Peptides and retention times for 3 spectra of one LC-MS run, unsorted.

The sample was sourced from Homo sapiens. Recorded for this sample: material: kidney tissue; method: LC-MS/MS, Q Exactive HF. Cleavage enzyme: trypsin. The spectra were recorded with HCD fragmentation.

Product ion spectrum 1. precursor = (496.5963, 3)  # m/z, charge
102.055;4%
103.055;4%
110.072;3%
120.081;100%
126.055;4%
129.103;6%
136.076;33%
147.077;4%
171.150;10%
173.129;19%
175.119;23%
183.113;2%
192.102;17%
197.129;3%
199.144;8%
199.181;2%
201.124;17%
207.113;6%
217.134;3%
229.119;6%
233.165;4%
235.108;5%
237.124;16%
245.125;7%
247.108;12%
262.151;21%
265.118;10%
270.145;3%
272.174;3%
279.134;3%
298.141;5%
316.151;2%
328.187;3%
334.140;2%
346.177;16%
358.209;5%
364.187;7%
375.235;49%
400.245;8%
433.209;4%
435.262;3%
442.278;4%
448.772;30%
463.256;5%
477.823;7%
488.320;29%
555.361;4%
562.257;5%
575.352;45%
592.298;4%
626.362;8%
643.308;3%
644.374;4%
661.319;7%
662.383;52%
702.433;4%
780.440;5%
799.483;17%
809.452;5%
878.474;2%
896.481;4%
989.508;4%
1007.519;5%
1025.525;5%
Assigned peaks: [(175.119, "y(1) +R"), (262.151, "y(2) +S"), (375.235, "y(3) +L"), (488.320, "y(4) +L"), (575.352, "y(5) +S"), (662.383, "y(6) +S"), (809.452, "y(7) +F"), (896.481, "y(8) +S"), (1025.525, "y(9) +E"), (265.118, "b(2) +YT"), (364.187, "b(3) +V"), (463.256, "b(4) +V"), (592.298, "b(5) +E"), (245.125, "y(2)-NH3"), (358.209, "y(3)-NH3"), (644.374, "y(6)-H2O"), (878.474, "y(8)-H2O"), (1007.519, "y(9)-H2O"), (247.108, "b(2)-H2O"), (346.177, "b(3)-H2O"), (661.319, "b(6)-H2O"), (237.124, "a(2)"), (435.262, "a(4)"), (171.150, "internal VV-CO"), (173.129, "internal TV-CO"), (183.113, "internal TV-H2O"), (199.144, "internal VV"), (201.124, "internal TV"), (207.113, "internal SF-CO"), (229.119, "internal VE"), (235.108, "internal SF"), (298.141, "internal VES-H2O"), (316.151, "internal VES"), (328.187, "internal VVE"), (102.055, "immonium E"), (120.081, "immonium F"), (136.076, "immonium Y")]
Rank 1: YTVVESFSSLLSR
Match confidence: very strong
Lower-ranked matches: -
Eluted at 92.8 min

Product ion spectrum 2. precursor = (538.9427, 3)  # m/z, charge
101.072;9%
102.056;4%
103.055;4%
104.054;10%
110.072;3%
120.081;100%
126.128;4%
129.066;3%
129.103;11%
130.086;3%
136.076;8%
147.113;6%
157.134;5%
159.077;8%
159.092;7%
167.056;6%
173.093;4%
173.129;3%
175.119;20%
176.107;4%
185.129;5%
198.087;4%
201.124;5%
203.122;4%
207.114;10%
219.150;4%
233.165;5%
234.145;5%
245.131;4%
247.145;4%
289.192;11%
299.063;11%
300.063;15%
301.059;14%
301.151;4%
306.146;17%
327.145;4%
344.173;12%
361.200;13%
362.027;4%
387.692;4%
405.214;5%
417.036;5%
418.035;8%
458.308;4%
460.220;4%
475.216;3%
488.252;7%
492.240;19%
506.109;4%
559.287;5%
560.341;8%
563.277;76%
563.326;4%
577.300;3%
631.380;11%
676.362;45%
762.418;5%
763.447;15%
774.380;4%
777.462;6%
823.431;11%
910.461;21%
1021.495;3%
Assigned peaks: [(175.119, "y(1) +R"), (361.200, "y(2) +W"), (492.240, "y(3) +M"), (563.277, "y(4) +A"), (676.362, "y(5) +I"), (823.431, "y(6) +F"), (910.461, "y(7) +S"), (159.077, "b(2) +TG"), (306.146, "b(3) +F"), (405.214, "b(4) +V"), (577.300, "b(6) +TA"), (344.173, "y(2)-NH3"), (475.216, "y(3)-NH3"), (1021.495, "y(8)-NH3"), (488.252, "b(5)-H2O"), (559.287, "b(6)-H2O"), (774.380, "b(8)-H2O"), (157.134, "internal IA-CO"), (173.093, "internal TA"), (173.129, "internal VT-CO"), (185.129, "internal IA"), (201.124, "internal VT"), (219.150, "internal FV-CO"), (247.145, "internal FV"), (301.151, "internal TAQ"), (101.072, "immonium Q"), (104.054, "immonium M"), (120.081, "immonium F"), (159.092, "immonium W")]
Rank 1: TGFVTAQSFIAMWR
Match confidence: very strong
Lower-ranked matches: -
Eluted at 101.7 min

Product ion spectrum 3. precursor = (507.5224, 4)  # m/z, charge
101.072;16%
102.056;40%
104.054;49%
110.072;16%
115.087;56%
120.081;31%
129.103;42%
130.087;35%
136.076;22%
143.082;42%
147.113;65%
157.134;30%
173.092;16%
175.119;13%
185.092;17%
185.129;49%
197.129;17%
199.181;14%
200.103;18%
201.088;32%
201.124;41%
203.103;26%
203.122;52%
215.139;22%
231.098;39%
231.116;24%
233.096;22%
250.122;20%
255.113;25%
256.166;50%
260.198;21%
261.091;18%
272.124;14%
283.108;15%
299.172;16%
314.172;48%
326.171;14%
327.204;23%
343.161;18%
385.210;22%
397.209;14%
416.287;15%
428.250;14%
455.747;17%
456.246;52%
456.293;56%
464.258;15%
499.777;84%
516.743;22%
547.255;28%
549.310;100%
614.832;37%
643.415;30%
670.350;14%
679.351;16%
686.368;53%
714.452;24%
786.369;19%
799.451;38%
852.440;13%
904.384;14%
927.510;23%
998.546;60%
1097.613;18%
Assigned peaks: [(147.113, "y(1) +K"), (260.198, "y(2) +I"), (549.310, "y(5) +GTM"), (686.368, "y(6) +H"), (799.451, "y(7) +L"), (927.510, "y(8) +Q"), (464.258, "y(8)^2+"), (998.546, "y(9) +A"), (499.777, "y(9)^2+"), (1097.613, "y(10) +V"), (614.832, "y(11)^2+ +M"), (679.351, "y(12)^2+ +E"), (143.082, "b(2) +AA"), (256.166, "b(3) +L"), (327.204, "b(4) +A"), (456.246, "b(5) +E"), (129.103, "y(1)-H2O"), (130.087, "y(1)-NH3"), (455.747, "y(8)-NH3^2+"), (670.350, "y(12)-H2O^2+"), (115.087, "a(2)"), (428.250, "a(5)"), (157.134, "internal AL-CO"), (173.092, "internal AE-CO"), (185.129, "internal AL"), (197.129, "internal IT-H2O"), (200.103, "internal AQ"), (201.088, "internal AE"), (203.103, "internal TE-CO"), (203.122, "internal MV-CO"), (215.139, "internal IT"), (231.098, "internal TE"), (231.116, "internal MV"), (233.096, "internal TM"), (261.091, "internal EM"), (299.172, "internal VAQ"), (314.172, "internal LAE"), (385.210, "internal ALAE"), (101.072, "immonium Q"), (102.056, "immonium E"), (104.054, "immonium M"), (110.072, "immonium H")]
Rank 1: AALAEITEMVAQLHGTMIK
Match confidence: very strong
Lower-ranked matches: -
Eluted at 102.0 min